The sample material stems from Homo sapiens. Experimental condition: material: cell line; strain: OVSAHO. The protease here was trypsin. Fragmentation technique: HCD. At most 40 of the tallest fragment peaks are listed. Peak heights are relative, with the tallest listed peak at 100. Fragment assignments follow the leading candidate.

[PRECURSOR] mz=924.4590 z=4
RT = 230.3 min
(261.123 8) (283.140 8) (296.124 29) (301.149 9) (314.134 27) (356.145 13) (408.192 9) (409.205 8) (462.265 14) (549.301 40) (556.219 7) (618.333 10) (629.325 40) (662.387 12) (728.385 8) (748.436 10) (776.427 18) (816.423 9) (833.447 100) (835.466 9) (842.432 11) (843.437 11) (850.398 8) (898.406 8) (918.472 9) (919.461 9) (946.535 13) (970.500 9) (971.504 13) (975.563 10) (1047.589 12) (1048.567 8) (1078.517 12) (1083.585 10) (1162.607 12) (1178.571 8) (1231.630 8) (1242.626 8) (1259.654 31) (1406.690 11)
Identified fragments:
296.124,internal-PDT-H2O
314.134,internal-PDT
462.265,y4+
549.301,y5+
556.219,b5-H2O+
662.387,y6+
776.427,y7+
816.423,y8-NH3+
833.447,y8+
898.406,b8-H2O+
946.535,y9+
970.500,y18-NH3++
1047.589,y10+
1162.607,y11+
1242.626,y12-NH3+
1259.654,y12+
Sequence: EIGNC(cam)TQITN(deam)LDLQHNELLDLPDTIGNLSSLSR 30%; or EIGNC(cam)TQITNLDLQHN(deam)ELLDLPDTIGNLSSLSR 25%; or EIGNC(cam)TQITNLDLQ(deam)HNELLDLPDTIGNLSSLSR 20%; or EIGNC(cam)TQITNLDLQHNELLDLPDTIGNLSSLSR selected as M+1 10%; or something unlisted 15%
Neutral mass: 3693.807 Da